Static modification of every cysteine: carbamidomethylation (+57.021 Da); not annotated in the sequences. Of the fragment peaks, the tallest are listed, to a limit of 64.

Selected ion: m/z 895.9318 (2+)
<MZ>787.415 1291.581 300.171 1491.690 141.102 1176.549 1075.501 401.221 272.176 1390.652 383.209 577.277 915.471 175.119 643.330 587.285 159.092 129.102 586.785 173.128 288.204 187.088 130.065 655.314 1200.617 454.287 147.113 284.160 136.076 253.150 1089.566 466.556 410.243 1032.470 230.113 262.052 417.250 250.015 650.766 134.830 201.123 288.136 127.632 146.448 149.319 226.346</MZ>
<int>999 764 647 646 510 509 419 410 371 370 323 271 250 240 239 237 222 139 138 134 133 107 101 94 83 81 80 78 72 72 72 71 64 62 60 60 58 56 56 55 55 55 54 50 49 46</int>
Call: LWTVDTCQPICEIR - 99%
Mods: only the fixed ones
Chemical formula: C77H123N21O24S2
Error: -0.0 ppm
Matched intensity: 71%
Bond coverage: 11 of 13
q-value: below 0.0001
Source protein: Uncharacterized protein (NEMVEDRAFT_v1g85543, A7RL82)
Residues: 277-290
Organism: Nematostella vectensis
Observed mass: 1789.849 Da
Ion assignments: {"imm. W": 159.092, "internal-TV-CO": 173.128, "y1": 175.119, "internal-TV": 201.123, "a2": 272.176, "internal-WT": 288.136, "y2": 288.204, "b2": 300.171, "b3-H2O": 383.209, "b3": 401.221, "y3": 417.250, "y4": 577.277, "y6": 787.415, "y7": 915.471, "y8": 1075.501, "y9": 1176.549, "y10": 1291.581, "y11": 1390.652, "y12": 1491.690}

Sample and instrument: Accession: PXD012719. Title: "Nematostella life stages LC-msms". Biological source: Nematostella vectensis. Digest: trypsin. Fragmentation: HCD; instrument: Q Exactive.